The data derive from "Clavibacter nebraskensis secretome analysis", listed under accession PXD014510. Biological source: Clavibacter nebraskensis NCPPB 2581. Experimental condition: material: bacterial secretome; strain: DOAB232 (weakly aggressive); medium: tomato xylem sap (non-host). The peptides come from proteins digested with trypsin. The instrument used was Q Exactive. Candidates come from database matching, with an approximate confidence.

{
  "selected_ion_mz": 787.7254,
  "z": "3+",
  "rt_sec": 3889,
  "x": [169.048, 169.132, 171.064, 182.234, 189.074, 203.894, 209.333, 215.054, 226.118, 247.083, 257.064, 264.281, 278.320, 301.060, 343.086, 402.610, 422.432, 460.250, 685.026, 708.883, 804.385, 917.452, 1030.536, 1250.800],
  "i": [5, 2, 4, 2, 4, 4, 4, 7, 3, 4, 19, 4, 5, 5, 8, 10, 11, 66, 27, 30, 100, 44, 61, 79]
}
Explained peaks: {"460.25": "y4+", "804.39": "y7+", "917.45": "y8+", "1030.54": "y9+"}
Candidate: IC(cam)DQISDSILDALLTQDPTSR - toss-up, 60%